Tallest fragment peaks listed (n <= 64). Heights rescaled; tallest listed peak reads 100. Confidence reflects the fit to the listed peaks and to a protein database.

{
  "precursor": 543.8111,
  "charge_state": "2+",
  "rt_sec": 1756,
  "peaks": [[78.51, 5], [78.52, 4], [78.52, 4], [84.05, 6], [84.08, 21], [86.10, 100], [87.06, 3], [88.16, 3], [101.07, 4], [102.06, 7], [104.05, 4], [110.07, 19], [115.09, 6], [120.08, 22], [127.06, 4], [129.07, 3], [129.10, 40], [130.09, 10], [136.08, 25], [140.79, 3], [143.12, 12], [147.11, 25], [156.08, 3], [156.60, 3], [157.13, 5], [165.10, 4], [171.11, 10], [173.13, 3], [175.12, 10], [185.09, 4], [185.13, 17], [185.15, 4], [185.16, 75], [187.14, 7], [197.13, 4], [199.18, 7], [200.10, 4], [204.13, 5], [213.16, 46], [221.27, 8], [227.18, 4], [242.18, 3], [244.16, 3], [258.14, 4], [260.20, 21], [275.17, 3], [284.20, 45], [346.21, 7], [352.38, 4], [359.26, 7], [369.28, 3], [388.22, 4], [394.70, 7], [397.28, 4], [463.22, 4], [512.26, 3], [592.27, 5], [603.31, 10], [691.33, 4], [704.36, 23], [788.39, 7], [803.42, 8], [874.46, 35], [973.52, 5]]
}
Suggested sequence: IVAVTGAEAQK
Confidence in the match: 99%
PTMs: none
Chemical formula: C47H83N13O16
Calculated monoisotopic mass: 1085.6081 Da
Bonds covered: 7 of 10
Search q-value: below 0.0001
Species: Homo sapiens
Measured neutral mass: 1085.608 Da
Order not shown by the fragments: I1-V2, G6-E8
Fragment assignments:
147.11,y1+
275.17,y2+
346.21,y3+
603.31,y6+
704.36,y7+
803.42,y8+
874.46,y9+
213.16,b2+
284.20,b3+
129.10,y1-H2O+
130.09,y1-NH3+
258.14,y2-NH3+
185.16,a2+
129.07,internal-GA
143.12,internal-VA-CO
171.11,internal-VA
200.10,internal-AQ
84.05,Imm-E-H2O
84.08,Imm-K-NH3
86.10,Imm-L/I
101.07,Imm-Q
102.06,Imm-E

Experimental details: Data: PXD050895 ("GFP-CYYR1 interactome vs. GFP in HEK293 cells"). The specimen is from Homo sapiens. The peptides come from proteins digested with trypsin. Run on Q Exactive HF-X, fragmented with HCD.